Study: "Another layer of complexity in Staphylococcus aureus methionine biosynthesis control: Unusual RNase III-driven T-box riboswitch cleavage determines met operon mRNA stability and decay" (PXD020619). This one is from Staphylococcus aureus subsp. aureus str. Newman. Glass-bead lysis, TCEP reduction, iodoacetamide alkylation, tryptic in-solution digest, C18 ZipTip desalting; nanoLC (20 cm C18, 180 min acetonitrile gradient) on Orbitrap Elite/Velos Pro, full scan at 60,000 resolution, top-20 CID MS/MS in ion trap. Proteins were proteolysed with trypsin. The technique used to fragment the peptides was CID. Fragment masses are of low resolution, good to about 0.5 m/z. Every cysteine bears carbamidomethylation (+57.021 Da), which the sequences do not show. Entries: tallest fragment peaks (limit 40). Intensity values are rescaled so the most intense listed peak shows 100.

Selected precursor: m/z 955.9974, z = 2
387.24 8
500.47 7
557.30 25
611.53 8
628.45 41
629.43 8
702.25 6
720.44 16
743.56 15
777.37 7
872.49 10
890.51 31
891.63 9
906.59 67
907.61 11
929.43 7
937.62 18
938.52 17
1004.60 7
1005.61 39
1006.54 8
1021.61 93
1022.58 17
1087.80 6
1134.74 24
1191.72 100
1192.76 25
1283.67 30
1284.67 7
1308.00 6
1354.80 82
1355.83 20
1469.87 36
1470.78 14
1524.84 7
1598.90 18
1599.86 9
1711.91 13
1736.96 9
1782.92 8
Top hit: KALEDYGIDYDQIIVR
Certainty: almost certain
Elemental formula: C86H135N21O28
Theoretical neutral mass: 1909.9785 Da
Precursor mass error: +0.9 ppm
Intensity explained: 93%
Bond coverage: 14 of 15
Protein match: Universal stress protein family protein (NWMN_1600, A0A0H3K8R0)
Observed mass: 1909.980 Da
Order not shown by the fragments: I14-V15
Peak identities:
387.24 8 y3
500.47 7 y4
557.30 25 b5
611.53 8 y5-NH3
628.45 41 y5
629.43 8 y5 iso1
702.25 6 ?
720.44 16 b6
743.56 15 y6
777.37 7 b7
872.49 10 b8-H2O
890.51 31 b8
891.63 9 b8 iso1
906.59 67 y7
907.61 11 y7 iso1
929.43 7 ?
937.62 18 ?
938.52 17 ?
1004.60 7 y8-NH3
1005.61 39 b9
1006.54 8 b9 iso1
1021.61 93 y8
1022.58 17 y8 iso1
1087.80 6 ?
1134.74 24 y9
1191.72 100 y10
1192.76 25 y10 iso1
1283.67 30 b11
1284.67 7 b11 iso1
1308.00 6 ?
1354.80 82 y11
1355.83 20 y11 iso1
1469.87 36 y12
1470.78 14 y12 iso1
1524.84 7 b13
1598.90 18 y13
1599.86 9 y13 iso1
1711.91 13 y14
1736.96 9 b15
1782.92 8 y15